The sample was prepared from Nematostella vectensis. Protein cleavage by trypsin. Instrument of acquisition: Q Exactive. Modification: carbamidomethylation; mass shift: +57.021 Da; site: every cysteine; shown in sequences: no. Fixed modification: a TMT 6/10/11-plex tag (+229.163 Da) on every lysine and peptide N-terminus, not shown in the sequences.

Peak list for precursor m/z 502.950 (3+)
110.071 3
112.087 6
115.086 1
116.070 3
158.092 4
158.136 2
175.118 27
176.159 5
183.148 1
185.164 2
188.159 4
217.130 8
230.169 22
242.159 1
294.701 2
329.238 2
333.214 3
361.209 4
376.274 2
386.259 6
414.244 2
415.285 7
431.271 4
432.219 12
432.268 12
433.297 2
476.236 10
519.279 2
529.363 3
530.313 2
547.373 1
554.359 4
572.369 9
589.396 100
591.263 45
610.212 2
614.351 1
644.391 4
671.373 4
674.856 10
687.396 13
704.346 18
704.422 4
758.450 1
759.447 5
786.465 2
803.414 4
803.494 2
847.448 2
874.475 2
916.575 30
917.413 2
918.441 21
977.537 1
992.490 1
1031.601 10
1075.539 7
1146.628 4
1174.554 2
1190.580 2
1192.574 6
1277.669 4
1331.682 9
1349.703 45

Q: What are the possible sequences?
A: MDDLVDGKR
Estimated confidence: secure, 99%

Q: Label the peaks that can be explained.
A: 175.118 is y1+; 589.396 is y3+; 704.422 is y4+; 803.494 is y5+; 916.575 is y6+; 1031.601 is y7+; 1146.628 is y8+; 361.209 is b1+; 476.236 is b2+; 591.263 is b3+; 704.346 is b4+; 803.414 is b5+; 918.441 is b6+; 158.092 is y1-NH3+; 572.369 is y3-NH3+; 687.396 is y4-NH3+; 786.465 is y5-NH3+; 333.214 is a1+; 415.285 is internal-GK; 530.313 is internal-DGK; 112.087 is Imm-R-NH3; 230.169 is whole tag

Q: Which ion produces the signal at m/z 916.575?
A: m/z: 916.575 | Ion: y6+ | Description: the last 6 residues (LVDGKR), charge 1+

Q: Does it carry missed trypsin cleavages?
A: Yes, 1; the enzyme did not cut after K8.

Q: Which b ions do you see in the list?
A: b1, b2, b3, b4, b5 and b6.

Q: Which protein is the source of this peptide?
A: Reticulocalbin-3 (NEMVEDRAFT_v1g174458, A7SUH8), residues 127 to 135.